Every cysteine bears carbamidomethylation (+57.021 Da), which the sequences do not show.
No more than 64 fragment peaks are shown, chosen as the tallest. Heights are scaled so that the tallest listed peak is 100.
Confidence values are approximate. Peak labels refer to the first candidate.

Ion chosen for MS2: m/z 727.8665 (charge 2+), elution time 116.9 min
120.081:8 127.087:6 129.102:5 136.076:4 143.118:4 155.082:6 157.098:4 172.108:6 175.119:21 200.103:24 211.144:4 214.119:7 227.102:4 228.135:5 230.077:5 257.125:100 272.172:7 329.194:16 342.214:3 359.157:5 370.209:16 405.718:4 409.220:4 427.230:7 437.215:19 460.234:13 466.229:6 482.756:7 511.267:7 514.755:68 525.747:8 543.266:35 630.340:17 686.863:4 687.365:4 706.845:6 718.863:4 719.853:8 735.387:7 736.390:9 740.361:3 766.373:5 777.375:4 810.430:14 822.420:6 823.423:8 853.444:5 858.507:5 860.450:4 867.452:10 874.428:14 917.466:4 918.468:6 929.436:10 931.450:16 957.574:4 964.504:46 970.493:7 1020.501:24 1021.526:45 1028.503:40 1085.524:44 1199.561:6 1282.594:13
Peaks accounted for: 175.12 y1, 272.17 y2, 329.19 y3, 460.23 y4, 630.34 y6, 777.38 y7, 874.43 y8, 931.45 y9, 466.23 y9++, 1028.50 y10, 514.76 y10++, 1085.52 y11, 543.27 y11++, 200.10 b2, 257.13 b3, 370.21 b4, 427.23 b5, 810.43 y8-CH4SO, 867.45 y9-CH4SO, 964.50 y10-CH4SO, 482.76 y10-CH4SO++, 1021.53 y11-CH4SO, 511.27 y11-CH4SO++, 409.22 b5-H2O, 172.11 a2, 342.21 a4, 718.86 prec-H2O++, 127.09 internal-GP-CO, 129.10 internal-VG-CO, 155.08 internal-GP, 157.10 internal-VG, 228.14 internal-GLG
Plausible peptides:
1. (+43.01)-GVGLGPGPM(+15.99)GLMGPR: more likely than not

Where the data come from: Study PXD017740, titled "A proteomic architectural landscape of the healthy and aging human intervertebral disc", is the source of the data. The origin of the sample is Homo sapiens. Conditions of this sample: material: intervertebral disc; extract: 4M guanidine hydrochloride extract, tryptic peptides; fraction: high pH reversed-phase fraction 2. Cleaved with trypsin. For these measurements the instrument was Orbitrap Fusion Lumos and fragmentation was done by HCD.